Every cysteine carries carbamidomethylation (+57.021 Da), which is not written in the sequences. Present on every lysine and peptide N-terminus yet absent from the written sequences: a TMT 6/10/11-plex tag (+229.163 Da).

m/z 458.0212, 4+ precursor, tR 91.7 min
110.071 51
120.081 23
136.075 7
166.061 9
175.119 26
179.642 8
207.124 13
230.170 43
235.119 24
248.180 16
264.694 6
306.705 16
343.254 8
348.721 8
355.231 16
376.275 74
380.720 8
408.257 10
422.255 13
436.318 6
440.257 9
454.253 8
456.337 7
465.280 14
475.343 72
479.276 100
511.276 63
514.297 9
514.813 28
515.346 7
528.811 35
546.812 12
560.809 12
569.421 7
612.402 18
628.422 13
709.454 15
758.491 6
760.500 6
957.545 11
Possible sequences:
1. RM[+15.9949]LNFNVPHVK	99%
Modifications: oxidation on M2
Mass error: +0.5 ppm
Cleavages seen: 7 of 10
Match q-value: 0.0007
Measured neutral mass: 1828.056 Da
Order not fixed by the main ion series: R1-N4
Matched peaks: 110.071: immonium H, 120.081: immonium F, 207.124: PH-28 internal, 230.170: cleaved tag, 235.119: PH internal, 306.705: y3(2+), 355.231: y4(2+), 376.275: y1, 380.720: b4(2+), 454.253: b5(2+), 475.343: y2, 511.276: b6(2+), 560.809: b7(2+), 612.402: y3, 709.454: y4, 957.545: b6-64

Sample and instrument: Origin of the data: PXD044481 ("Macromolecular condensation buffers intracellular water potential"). Sample origin: Mus musculus. Digested with trypsin. These are HCD spectra acquired on Q Exactive.